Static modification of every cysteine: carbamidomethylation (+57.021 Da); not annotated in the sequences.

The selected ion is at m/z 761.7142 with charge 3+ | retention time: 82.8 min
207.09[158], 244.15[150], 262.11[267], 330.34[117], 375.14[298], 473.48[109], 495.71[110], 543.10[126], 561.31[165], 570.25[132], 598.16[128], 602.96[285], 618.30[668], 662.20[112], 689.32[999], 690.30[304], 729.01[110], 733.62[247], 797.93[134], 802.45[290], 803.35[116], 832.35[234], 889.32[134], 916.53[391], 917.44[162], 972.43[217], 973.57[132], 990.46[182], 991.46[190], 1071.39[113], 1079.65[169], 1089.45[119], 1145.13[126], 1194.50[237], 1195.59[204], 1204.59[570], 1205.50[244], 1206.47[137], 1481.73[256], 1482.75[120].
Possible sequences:
  FSLIHYAGTVDYNIAGWLDK, 90%
Chemical formula: C108H155N25O30; Explained intensity: 83%; Bond coverage: 12 of 19; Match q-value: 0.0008; Protein: Myosin-1 (MYH1, P12882); Taxon: Homo sapiens; Observed mass: 2282.121 Da; Residues whose order the peaks leave open: F1-A7, D19-K20
Fragment matches: 207.09 [a2]; 244.15 [y2-18]; 262.11 [y2]; 375.14 [y3]; 495.71 [b9^2]; 561.31 [y4]; 598.16 [y10^2 or b5]; 602.96 [b11^2]; 618.30 [y5]; 689.32 [y6]; 690.30 [y6 M+1]; 797.93 [b14^2]; 802.45 [y7]; 803.35 [y7 M+1]; 832.35 [b7]; 889.32 [b8]; 916.53 [y8]; 917.44 [y8 M+1]; 972.43 [b9-18]; 973.57 [b9-18 M+1]; 990.46 [b9]; 1079.65 [y9]; 1089.45 [b10]; 1194.50 [y10]; 1195.59 [y10 M+1]; 1204.59 [b11]; 1205.50 [b11 M+1]; 1481.73 [b13]; 1482.75 [b13 M+1]

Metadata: This one is from Homo sapiens. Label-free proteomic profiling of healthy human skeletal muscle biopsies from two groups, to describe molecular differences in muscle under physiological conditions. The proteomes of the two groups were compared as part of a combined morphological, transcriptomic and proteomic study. Recorded for this sample: material: skeletal muscle biopsy; clinical group: healthy (no neuromuscular disorder); extract: whole tissue protein lysate, tryptic digest. Digestion: trypsin. The mass spectrometer used was Orbitrap Fusion Lumos, with HCD as the fragmentation method. The fragment scans are low resolution (about ±0.5 m/z).